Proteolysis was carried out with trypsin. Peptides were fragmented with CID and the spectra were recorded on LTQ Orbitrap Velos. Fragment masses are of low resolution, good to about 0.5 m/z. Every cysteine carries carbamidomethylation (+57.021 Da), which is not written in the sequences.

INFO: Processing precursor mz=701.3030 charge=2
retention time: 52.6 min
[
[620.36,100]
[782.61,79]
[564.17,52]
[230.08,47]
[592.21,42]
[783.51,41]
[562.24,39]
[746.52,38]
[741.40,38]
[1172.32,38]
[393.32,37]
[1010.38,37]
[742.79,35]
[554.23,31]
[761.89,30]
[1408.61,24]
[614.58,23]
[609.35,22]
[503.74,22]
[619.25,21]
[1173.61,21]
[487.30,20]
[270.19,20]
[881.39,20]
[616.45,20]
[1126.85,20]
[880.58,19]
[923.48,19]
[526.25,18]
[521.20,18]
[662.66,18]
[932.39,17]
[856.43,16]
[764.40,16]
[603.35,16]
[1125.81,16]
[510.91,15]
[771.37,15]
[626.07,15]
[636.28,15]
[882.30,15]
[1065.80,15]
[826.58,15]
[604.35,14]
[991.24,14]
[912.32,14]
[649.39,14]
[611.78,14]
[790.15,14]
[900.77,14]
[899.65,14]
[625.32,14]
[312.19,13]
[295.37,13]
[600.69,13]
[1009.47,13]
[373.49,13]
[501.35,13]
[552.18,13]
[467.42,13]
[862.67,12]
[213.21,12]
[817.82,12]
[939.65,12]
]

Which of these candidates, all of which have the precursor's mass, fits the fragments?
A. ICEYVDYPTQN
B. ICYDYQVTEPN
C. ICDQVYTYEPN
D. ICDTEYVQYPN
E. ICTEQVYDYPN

Best fit: D

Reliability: almost certain
Fragment annotation: 620.36 [y5], 230.08 [y2], 1172.32 [b9], 393.32 [y3], 619.25 [b5], 881.39 [b7], 521.20 [y4], 764.40 [b6-H2O], 603.35 [y5-NH3], 912.32 [y7], 1009.47 [b8], 213.21 [y2-NH3]